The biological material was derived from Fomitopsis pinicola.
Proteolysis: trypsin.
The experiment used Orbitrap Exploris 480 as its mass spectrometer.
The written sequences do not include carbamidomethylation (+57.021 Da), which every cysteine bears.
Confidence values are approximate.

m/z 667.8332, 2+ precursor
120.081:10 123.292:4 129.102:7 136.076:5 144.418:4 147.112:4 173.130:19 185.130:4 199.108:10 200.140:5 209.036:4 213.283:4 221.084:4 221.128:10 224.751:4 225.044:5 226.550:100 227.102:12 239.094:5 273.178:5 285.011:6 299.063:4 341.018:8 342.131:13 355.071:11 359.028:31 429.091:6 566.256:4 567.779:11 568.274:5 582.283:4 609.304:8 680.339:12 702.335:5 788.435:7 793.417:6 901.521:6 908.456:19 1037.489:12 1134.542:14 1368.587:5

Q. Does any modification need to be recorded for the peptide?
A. No modifications to list.

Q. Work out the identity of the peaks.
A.
609.304 → y5
680.339 → y6 +A
793.417 → y7 +L
908.456 → y8 +D
1037.489 → y9 +E
1134.542 → y10 +P
567.779 → y10^2+
173.130 → a2
342.131 → int(PED)
120.081 → immonium F

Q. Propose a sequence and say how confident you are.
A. SIPEDLAFAESR
ID confidence: very high, 99%

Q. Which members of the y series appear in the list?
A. y5, y6, y7, y8, y9 and y10.

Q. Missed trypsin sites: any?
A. Count: 0.

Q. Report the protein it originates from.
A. Urease (FOMPIDRAFT_1059782, S8FIT3, Fomitopsis schrenkii), residues 611 to 622.